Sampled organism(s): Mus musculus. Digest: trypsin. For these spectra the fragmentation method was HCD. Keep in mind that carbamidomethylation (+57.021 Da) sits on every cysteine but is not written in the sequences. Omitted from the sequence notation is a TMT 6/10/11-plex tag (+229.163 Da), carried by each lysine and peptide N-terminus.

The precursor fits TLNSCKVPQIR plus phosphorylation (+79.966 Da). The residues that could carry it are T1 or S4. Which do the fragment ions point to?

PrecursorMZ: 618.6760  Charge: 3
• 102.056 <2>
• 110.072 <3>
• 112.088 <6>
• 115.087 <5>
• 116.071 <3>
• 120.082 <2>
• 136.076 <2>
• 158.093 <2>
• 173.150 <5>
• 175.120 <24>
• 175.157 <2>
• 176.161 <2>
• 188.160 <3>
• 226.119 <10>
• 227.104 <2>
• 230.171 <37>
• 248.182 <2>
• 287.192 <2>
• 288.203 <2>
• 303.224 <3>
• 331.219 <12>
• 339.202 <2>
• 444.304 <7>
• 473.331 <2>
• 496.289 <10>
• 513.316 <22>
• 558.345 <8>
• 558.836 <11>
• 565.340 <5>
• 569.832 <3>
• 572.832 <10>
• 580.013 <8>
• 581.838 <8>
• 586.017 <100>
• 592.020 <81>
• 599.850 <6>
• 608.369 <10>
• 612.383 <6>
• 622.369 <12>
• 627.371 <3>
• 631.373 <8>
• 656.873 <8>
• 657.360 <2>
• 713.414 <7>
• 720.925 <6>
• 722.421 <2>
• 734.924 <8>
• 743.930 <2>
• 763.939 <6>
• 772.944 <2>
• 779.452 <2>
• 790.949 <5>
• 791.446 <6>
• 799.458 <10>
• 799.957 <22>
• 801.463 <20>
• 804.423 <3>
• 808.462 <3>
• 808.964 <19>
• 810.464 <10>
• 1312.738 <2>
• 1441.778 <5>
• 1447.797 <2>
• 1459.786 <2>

It is S4, and not T1, that fits b1 at 331.219, b2 at 444.304 and b3 at 558.345. The modification sits at S4, so the peptide is TLNS[Phospho]CKVPQIR.

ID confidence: firm
Fragment ions: 175.12 = y1; 288.20 = y2; 513.32 = y4; 612.38 = y5; 565.34 = y7++; 331.22 = b1; 444.30 = b2; 558.35 = b3; 158.09 = y1-NH3; 496.29 = y4-NH3; 599.85 = y8-H3PO4++; 1312.74 = y9-H3PO4; 656.87 = y9-H3PO4++; 713.41 = y10-H3PO4++; 627.37 = b4-H3PO4; 572.83 = b6-H3PO4++; 622.37 = b7-H3PO4++; 734.92 = b9-H3PO4++; 303.22 = a1; 586.02 = precursor-H3PO4+++; 226.12 = internal-PQ; 339.20 = internal-PQI; 112.09 = imm R-NH3; 230.17 = whole tag